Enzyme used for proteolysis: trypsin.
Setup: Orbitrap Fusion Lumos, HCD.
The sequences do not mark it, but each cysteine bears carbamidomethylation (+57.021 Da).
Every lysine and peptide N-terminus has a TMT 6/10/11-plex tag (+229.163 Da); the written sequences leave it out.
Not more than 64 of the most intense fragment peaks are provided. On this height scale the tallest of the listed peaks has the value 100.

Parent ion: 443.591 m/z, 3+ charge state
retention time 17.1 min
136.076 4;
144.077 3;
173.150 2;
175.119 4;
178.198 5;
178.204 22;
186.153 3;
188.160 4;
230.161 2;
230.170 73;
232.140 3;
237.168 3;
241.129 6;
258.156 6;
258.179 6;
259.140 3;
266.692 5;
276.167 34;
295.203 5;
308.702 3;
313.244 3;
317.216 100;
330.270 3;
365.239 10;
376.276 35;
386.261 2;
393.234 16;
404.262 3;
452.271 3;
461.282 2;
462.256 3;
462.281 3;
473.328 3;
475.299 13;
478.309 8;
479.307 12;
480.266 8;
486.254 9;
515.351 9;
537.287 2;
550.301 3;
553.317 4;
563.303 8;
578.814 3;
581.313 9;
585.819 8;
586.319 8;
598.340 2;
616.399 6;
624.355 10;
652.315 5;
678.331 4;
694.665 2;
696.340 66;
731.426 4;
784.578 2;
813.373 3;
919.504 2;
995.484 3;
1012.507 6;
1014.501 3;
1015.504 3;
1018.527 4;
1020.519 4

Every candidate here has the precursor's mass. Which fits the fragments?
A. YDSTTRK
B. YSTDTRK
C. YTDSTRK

B = YSTDTRK.

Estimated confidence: very strong
Annotation: 136.076 -> Y immonium; 230.161 -> internal TR-CO; 230.170 -> whole tag; 258.156 -> internal TR; 258.179 -> y2-NH3^2; 266.692 -> y2^2; 308.702 -> y3-NH3^2; 317.216 -> y3^2; 365.239 -> a1; 376.276 -> y1; 393.234 -> b1; 452.271 -> a2; 462.256 -> b2-H2O; 480.266 -> b2; 515.351 -> y2-NH3; 553.317 -> a3; 563.303 -> b3-H2O; 581.313 -> b3; 616.399 -> y3-NH3; 678.331 -> b4-H2O; 696.340 -> b4; 731.426 -> y4-NH3; 919.504 -> y6-NH3